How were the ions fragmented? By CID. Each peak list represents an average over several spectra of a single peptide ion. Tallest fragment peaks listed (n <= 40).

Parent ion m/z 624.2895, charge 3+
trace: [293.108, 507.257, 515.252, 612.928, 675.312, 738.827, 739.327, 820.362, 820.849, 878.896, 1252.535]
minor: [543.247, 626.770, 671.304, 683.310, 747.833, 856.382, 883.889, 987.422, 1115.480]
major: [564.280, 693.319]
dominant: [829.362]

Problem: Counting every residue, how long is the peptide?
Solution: Peptide length = 15 residues.

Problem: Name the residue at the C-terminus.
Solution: The residue is arginine (R).

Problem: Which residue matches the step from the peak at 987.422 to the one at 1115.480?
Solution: It works out to 128.058, which fits glutamine (Q) (residue mass 128.059).

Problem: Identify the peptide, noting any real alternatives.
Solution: {"NVYEIHQMYEGGFQR": "high, 99%"}

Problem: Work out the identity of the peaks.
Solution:
internal YE 293.11
y_4 507.26
internal YEIH 543.25
y_5 564.28
y_10(2+) 626.77
y_6-H2O 675.31
y_11(2+) 683.31
y_6 693.32
y_12-H2O(2+) 738.83
b_6-NH3 739.33
y_12(2+) 747.83
y_13-H2O(2+) 820.36
y_13-NH3(2+) 820.85
y_13(2+) 829.36
y_7 856.38
y_14(2+) 878.90
y_8 987.42
y_9 1115.48
y_10 1252.54

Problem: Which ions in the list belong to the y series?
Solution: y4, y5, y6, y7, y8, y9, y10, y11, y12, y13 and y14.

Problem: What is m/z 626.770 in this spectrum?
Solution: m/z 626.770 is labelled y_10(2+), which refers to the last 10 residues (HQMYEGGFQR), charge 2+.